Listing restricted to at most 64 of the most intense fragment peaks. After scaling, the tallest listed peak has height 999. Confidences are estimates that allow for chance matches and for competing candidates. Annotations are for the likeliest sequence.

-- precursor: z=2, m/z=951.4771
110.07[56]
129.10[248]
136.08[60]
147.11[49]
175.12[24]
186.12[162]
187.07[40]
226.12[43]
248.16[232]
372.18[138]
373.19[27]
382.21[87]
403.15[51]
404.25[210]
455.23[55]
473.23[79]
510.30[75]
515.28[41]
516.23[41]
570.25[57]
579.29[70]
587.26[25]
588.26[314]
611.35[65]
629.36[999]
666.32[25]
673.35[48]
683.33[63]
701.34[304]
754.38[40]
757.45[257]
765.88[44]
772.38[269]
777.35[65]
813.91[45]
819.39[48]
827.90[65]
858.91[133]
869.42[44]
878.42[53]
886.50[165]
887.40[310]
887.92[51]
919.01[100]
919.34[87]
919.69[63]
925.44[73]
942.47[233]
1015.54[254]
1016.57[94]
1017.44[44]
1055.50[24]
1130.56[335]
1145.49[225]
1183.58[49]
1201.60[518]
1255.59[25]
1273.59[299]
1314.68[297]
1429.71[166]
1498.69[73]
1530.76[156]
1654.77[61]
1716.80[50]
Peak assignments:
  147.11 y1 +K
  248.16 y2 +T
  404.25 y4 +GV
  629.36 y6 +PQ
  757.45 y7 +K
  886.50 y8 +E
  1015.54 y9 +E
  1130.56 y10 +D
  1201.60 y11 +A
  1314.68 y12 +L
  1429.71 y13 +D
  1530.76 y14 +T
  765.88 y14^2
  1716.80 y16 +GE
  858.91 y16^2
  186.12 b2 +GK
  372.18 b4 +GE
  473.23 b5 +T
  588.26 b6 +D
  701.34 b7 +L
  772.38 b8 +A
  887.40 b9 +D
  1145.49 b11 +EE
  1273.59 b12 +K
  1498.69 b14 +PQ
  1654.77 b16 +GV
  827.90 b16^2
  878.42 b17^2 +T
  129.10 y1-H2O
  515.28 y5-NH3
  611.35 y6-H2O
  1183.58 y11-H2O
  226.12 b3-NH3
  455.23 b5-H2O
  570.25 b6-H2O
  683.33 b7-H2O
  754.38 b8-H2O
  869.42 b17-H2O^2
  673.35 a7
  942.47 p-H2O^2
  187.07 int. GE
  382.21 int. PQGV
Top hit: GKGETDLADEEKPQGVTK
Estimated confidence: secure, 99%
Other candidates: none found
Modifications: none
Calculated mass: 1900.9378 Da
Matched intensity: 86%
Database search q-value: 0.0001
Taxon: Vibrio cholerae
Precursor neutral mass: 1900.940 Da
Residues whose order the peaks leave open: G1-K2, G3-E4, P13-Q14, G15-V16

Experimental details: The sample was prepared from Vibrio cholerae O1 biovar El Tor str. N16961. The sample: material: cell lysate immunoprecipitate; genotype: wild type with SPA-tagged vcdP over-expression plasmid; treatment: anti-FLAG pull-down; medium: LB; time: mid-log phase. For digestion, trypsin was used. The measurements used Q Exactive Plus as the mass spectrometer and HCD for fragmentation.